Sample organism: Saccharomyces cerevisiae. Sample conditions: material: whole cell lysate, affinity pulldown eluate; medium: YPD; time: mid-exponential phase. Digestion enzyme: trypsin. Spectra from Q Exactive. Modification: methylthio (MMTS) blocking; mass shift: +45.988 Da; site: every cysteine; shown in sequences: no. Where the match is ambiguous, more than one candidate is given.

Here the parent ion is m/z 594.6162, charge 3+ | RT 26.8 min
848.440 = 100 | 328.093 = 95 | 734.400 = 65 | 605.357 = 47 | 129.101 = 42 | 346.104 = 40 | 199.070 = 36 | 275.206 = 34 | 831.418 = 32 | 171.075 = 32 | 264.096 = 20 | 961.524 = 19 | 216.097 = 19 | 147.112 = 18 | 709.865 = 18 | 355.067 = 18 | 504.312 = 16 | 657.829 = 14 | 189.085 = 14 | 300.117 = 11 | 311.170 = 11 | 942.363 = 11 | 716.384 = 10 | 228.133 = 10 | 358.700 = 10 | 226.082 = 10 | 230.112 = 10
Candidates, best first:
  ESM[+15.9949]SQQNLNETTQKK, very high
PTMs: oxidation on M3; Chemical formula: C70H120N22O30S; Calculated mass: 1780.8261 Da; Precursor mass error: +0.4 ppm; Protein match: GTP-binding protein YPT1 (YPT1, P01123); Protein positions: 171-185; Precursor neutral mass: 1780.827 Da
Labelled peaks:
y1-H2O	129.10
y1	147.11
a2	189.09
b2-H2O	199.07
SQ internal	216.10
NL internal	228.13
TQ internal	230.11
y2	275.21
b3-CH4SO	300.12
b3-H2O	346.10
y6-H2O++	358.70
y4	504.31
y5	605.36
y11-NH3++	657.83
y12++	709.87
y6-H2O	716.38
y6	734.40
y7-NH3	831.42
y7	848.44
y8	961.52